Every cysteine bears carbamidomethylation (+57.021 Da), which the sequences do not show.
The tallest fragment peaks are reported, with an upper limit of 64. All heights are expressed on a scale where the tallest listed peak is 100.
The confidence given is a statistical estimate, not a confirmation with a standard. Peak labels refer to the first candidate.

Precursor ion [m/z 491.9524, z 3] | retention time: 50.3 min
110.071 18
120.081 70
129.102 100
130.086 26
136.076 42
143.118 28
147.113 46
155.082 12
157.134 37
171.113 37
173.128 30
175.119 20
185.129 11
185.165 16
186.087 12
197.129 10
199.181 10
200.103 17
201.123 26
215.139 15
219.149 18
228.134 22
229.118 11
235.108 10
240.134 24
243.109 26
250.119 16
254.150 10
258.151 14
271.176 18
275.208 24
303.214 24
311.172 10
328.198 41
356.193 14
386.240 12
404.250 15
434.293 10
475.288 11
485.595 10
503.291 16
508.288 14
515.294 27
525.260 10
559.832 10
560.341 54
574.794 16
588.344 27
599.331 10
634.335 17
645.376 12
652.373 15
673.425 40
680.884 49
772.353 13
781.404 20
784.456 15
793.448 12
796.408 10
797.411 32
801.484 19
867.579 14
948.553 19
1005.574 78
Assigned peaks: {"147.113": "y1 +K", "275.208": "y2 +K", "404.250": "y3 +E", "560.341": "y5 +GV", "673.425": "y6 +L", "801.484": "y7 +Q", "948.553": "y8 +F", "1005.574": "y9 +G", "503.291": "y9^2+", "559.832": "y10^2+ +L", "588.344": "y11^2+ +G", "652.373": "y13^2+ +GA", "680.884": "y14^2+ +G", "171.113": "b2 +LG", "228.134": "b3 +G", "356.193": "b5 +AG", "129.102": "y1-18", "130.086": "y1-17", "386.240": "y3-18", "784.456": "y7-17", "508.288": "b7-18", "143.118": "a2", "328.198": "a5", "186.087": "int GGA", "201.123": "int VE-28", "229.118": "int VE", "243.109": "int GGAG", "120.081": "immonium F"}
Candidates:
1) LGGAGLGFQLGVEKK: almost certain
Modifications: none
Elemental formula: C67H112N18O19
Theoretical neutral mass: 1472.8351 Da
Error: +0.2 ppm
Bond coverage: 13 of 14
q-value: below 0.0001
Species: Sulfurospirillum multivorans
Measured neutral mass: 1472.835 Da
Order not fixed by the main ion series: G11-V12

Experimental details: Organisms in this study: Sulfurospirillum multivorans and Sulfurospirillum cavolei NBRC 109482. Recorded for this sample: material: cells; extract: crude extract, short SDS gel cleanup. Protease: trypsin. Which instrument and fragmentation? Orbitrap Fusion and HCD.